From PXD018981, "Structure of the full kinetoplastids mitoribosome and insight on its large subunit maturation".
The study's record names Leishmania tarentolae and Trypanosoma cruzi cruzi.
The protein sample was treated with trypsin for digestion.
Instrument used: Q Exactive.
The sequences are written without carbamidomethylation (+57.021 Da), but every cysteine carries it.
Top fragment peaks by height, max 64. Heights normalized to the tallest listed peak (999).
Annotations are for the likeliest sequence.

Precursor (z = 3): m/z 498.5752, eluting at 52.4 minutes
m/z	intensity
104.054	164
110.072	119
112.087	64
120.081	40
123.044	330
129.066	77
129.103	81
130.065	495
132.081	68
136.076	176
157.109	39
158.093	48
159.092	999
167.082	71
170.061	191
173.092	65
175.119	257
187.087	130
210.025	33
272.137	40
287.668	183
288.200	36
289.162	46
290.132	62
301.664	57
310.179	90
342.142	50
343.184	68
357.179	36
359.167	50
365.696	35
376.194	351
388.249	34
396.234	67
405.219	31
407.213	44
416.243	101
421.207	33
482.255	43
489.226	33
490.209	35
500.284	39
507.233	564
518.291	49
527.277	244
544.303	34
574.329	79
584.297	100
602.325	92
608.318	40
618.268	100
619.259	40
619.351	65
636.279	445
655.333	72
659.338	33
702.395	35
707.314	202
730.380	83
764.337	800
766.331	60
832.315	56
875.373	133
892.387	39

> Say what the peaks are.
159.092 is imm W | 764.337 is y7 | 507.233 is y4 | 636.279 is y5 | 376.194 is y3 | 175.119 is y1 | 707.314 is y6 | 104.054 is imm M | 875.373 is y8-NH3 | 416.243 is b3 | 618.268 is y5-H2O | 602.325 is b4 | 730.380 is b5 | 574.329 is a4 | 129.066 is int GA | 112.087 is imm R-NH3 | 301.664 is b4++ | 359.167 is y3-NH3 | 158.093 is y1-NH3 | 289.162 is y2 | 272.137 is y2-NH3 | 619.259 is y5-NH3 | 157.109 is y1-H2O | 892.387 is y8 | 357.179 is b5-NH3++ | 490.209 is y4-NH3 | 365.696 is b5++ | 388.249 is a3 | 489.226 is y4-H2O | 421.207 is b7-NH3++

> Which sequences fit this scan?
RKMWQGAEMSNR - 99%

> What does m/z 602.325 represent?
At m/z 602.325 the ion is b4, which denotes the first 4 residues (RKMW), charge 1+.

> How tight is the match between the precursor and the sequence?
Using the theoretical m/z of 498.5749, one obtains an error of +0.7 ppm.

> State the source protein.
Small ribosomal subunit protein mS29 (LtaPh_1200400, A0A640KGW8, Leishmania tarentolae), residues 484 to 495.

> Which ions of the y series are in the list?
y1, y2, y3, y4, y5, y6, y7 and y8.